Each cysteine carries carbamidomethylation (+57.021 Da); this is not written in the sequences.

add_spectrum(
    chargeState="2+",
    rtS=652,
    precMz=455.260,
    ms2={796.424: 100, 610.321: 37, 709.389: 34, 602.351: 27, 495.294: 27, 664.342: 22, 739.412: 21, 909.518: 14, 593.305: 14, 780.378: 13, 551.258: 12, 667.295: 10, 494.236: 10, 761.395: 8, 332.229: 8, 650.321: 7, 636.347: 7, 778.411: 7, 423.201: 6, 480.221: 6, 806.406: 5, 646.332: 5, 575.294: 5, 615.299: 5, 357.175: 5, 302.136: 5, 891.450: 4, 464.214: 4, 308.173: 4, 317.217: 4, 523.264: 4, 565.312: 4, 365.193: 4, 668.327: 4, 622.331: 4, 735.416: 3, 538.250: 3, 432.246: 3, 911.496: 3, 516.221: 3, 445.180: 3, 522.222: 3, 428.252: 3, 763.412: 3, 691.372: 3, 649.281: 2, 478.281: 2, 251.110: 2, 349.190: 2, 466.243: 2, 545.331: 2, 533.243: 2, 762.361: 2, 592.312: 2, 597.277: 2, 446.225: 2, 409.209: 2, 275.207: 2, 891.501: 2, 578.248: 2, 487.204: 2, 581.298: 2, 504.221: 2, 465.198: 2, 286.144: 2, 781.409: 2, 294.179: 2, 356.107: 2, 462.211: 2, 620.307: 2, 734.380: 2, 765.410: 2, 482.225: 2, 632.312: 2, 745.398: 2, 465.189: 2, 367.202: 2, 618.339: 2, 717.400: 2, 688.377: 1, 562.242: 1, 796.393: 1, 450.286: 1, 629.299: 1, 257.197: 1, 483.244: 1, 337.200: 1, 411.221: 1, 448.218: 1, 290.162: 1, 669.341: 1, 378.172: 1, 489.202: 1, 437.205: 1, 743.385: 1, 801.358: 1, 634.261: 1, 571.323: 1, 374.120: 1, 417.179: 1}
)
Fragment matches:
b3-H2O: 290.16
b3: 308.17
y3: 317.22
a4: 337.20
int(GIDA): 357.18
b4: 365.19
int(HGID): 423.20
y4: 432.25
a5: 450.29
b5: 478.28
y5: 545.33
a6: 565.31
b6-H2O: 575.29
b6: 593.31
y6: 602.35
a7: 636.35
b7-H2O: 646.33
b7: 664.34
a8: 735.42
y7: 739.41
b8-H2O: 745.40
b8: 763.41
parent: 909.52
Call: IGHGIDAVK
Estimated confidence: 0.99
Modified residues: none; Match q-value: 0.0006

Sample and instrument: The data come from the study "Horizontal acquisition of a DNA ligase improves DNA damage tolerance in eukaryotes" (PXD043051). The origin of the sample is Adineta vaga. Sample conditions: material: whole animal soluble protein extract. Peptides were produced with trypsin as the protease. Note that the instrument was timsTOF Pro.